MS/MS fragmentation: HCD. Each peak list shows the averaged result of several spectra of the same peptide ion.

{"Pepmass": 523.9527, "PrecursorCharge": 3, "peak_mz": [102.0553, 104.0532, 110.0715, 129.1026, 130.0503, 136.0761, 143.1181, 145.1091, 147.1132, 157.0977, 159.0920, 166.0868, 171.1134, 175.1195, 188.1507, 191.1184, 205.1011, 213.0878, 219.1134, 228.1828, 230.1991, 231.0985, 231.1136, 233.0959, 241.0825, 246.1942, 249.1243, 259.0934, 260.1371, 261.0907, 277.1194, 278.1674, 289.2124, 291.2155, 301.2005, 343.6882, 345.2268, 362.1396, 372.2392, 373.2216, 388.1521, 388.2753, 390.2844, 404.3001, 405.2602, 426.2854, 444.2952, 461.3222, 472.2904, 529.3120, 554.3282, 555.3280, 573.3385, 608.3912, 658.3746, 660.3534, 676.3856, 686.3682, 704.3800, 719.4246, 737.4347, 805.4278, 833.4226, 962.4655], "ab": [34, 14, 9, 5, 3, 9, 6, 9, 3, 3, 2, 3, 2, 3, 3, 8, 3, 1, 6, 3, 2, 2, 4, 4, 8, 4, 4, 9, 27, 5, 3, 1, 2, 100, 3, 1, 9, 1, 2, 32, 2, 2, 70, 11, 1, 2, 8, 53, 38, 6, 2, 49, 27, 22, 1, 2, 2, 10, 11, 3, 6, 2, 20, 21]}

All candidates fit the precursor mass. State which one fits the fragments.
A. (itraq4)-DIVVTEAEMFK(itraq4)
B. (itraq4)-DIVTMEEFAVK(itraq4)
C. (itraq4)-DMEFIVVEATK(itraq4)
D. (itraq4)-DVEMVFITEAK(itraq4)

B, sequence (itraq4)-DIVTMEEFAVK(itraq4). The counts of b and y ions that match are 4 for A, 12 for B, 2 for C and 2 for D.

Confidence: very strong
Peak assignments:
102.06  imm E
104.05  imm M
143.12  internal AV-28
145.11  intact tag
171.11  internal AV
191.12  internal FA-28
205.10  internal TM-28
219.11  internal FA
231.10  internal EE-28
233.10  internal TM
241.08  internal EE-18
249.12  internal EF-28
259.09  internal EE
260.14  b1
261.09  internal ME
277.12  internal EF
291.22  y1
345.23  a2
362.14  internal TME
373.22  b2
390.28  y2
444.30  a3
461.32  y3
472.29  b3
555.33  b4-18
573.34  b4
608.39  y4
676.39  a5
686.37  b5-18
704.38  b5
719.42  y5-18
737.43  y5
805.43  a6
833.42  b6
962.47  b7